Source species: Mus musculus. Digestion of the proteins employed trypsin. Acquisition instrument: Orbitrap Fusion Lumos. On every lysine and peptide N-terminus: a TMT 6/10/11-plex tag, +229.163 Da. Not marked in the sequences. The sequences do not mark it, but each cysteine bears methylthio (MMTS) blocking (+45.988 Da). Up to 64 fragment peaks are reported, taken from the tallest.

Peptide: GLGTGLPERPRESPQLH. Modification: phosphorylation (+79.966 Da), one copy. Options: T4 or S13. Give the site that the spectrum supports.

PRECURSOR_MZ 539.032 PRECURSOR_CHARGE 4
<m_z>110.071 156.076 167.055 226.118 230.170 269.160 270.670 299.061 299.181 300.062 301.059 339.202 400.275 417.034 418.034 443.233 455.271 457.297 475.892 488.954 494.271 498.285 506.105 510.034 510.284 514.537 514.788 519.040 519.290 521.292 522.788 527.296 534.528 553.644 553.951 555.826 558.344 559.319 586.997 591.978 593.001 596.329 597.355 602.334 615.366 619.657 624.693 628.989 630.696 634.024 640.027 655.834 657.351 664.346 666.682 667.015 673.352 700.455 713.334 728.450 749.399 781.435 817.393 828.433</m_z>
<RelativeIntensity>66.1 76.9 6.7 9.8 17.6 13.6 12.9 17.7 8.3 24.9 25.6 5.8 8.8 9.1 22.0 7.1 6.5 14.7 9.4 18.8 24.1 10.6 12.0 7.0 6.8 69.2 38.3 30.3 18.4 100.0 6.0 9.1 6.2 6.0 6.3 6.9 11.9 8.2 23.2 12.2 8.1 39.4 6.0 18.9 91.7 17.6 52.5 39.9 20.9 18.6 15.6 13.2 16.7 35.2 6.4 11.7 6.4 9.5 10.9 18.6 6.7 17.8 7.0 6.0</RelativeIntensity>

On the basis of b(4) at 558.344, b(5) at 615.366 and b(6) at 728.450, the site that fits is S13, not T4. The site is S13: GLGTGLPERPRES(+79.97)PQLH.

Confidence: near certain, 99%
Fragment annotation: [(110.071, "immonium H"), (156.076, "y(1)"), (226.118, "int. PQ"), (230.170, "tag ion"), (269.160, "y(2)"), (339.202, "int. PQL"), (400.275, "b(2)"), (455.271, "b(11)^3"), (457.297, "b(3)"), (475.892, "y(11)^3"), (494.271, "y(4)"), (498.285, "b(12)^3"), (514.537, "parent-H3PO4^4"), (514.788, "parent-H3PO4^4 13C"), (534.528, "parent-H2O^4"), (553.951, "b(13)^3"), (555.826, "b(9)^2"), (558.344, "b(4)"), (597.355, "b(5)-H2O"), (615.366, "b(5)"), (628.989, "b(15)^3"), (664.346, "y(11)-H3PO4^2"), (666.682, "b(16)^3"), (667.015, "b(16)^3 13C"), (700.455, "a(6)"), (713.334, "y(11)^2"), (728.450, "b(6)"), (749.399, "y(13)-H3PO4^2"), (781.435, "b(13)-H3PO4^2"), (828.433, "y(15)-H3PO4^2")]